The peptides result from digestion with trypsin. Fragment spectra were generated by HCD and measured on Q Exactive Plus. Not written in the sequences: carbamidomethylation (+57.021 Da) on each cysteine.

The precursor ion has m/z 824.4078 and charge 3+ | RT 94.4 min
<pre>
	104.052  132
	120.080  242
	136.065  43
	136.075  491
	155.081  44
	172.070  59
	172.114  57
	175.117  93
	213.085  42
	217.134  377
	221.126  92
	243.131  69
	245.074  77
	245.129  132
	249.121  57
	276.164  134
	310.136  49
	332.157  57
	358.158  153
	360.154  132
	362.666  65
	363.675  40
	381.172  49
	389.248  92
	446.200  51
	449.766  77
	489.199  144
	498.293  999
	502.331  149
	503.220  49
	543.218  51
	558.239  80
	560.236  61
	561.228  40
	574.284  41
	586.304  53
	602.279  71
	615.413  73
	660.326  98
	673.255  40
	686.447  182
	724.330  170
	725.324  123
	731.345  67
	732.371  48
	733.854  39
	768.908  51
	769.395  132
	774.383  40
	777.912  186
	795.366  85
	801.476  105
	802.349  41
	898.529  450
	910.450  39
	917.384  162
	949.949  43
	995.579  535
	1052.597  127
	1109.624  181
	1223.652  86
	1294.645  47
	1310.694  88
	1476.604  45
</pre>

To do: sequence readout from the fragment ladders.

The precursor ion at m/z 824.4078 carries charge 3+, so its neutral mass is 2470.202 Da.

y ladder as read from the C-terminus, with water plus a proton (19.018) as the base:
y1 175.117: +156.099 = R
y2 276.164: +101.047 = T
y3 389.248: +113.084 = L/I
y4 502.331: +113.083 = L/I
y5 615.413: +113.082 = L/I
y6 686.447: +71.034 = A
y7 801.476: +115.029 = D
y8 898.529: +97.053 = P
y9 995.579: +97.050 = P
y10 1052.597: +57.018 = G
y11 1109.624: +57.027 = G
y12 1223.652: +114.028 = N
y13 1310.694: +87.042 = S
The gap from the last y ion to the whole peptide (MH+) is 1160.51, which corresponds to an open gap

The b series goes from the N-terminus, and its starting value is a proton (1.007):
b2 245.129: +244.122 = a gap that could be F + P, or L/I + M
b3 360.154: +115.025 = D
b4 489.199: +129.045 = E
b5 602.279: +113.080 = L/I
b7 802.349: +200.070 = a gap that could be A + E
b8 917.384: +115.035 = D
b ion 1476.604: +559.220 = an open gap

b 917.384 plus y 1310.694 differs from the neutral mass plus two protons by 244.14 = a gap that could be F + P, or L/I + M

Putting the steps together: [244.122]DEL[200.070]D[244.14]SNGGPPDALLLTR. This is not a full sequence. L stands for leucine or isoleucine, which have the same mass.

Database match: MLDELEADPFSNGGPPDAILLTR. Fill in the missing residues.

244.122 = ML (calculated 244.125)
200.070 = EA (calculated 200.080)
244.14 = PF (calculated 244.121)
Whole peptide: calculated 2470.205 Da, measured 2470.202.

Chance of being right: 0.99
Marked peaks:
104.052: M immonium
120.080: F immonium
155.081: GP internal
172.070: NG internal
175.117: y1
213.085: DP internal
217.134: a2
243.131: EL internal
245.074: DE internal
245.129: b2
276.164: y2
310.136: PPD internal
332.157: a3
358.158: LDE internal
360.154: b3
381.172: PPDA internal
389.248: y3
446.200: PFSN internal
449.766: y8(2+)
489.199: b4
498.293: y9(2+)
502.331: y4
503.220: PFSNG internal
574.284: a5
602.279: b5
615.413: y5
686.447: y6
768.908: y15-H2O(2+)
769.395: y15-NH3(2+)
777.912: y15(2+)
801.476: y7
802.349: b7
898.529: y8
917.384: b8
995.579: y9
1052.597: y10
1109.624: y11
1223.652: y12
1310.694: y13
1476.604: b14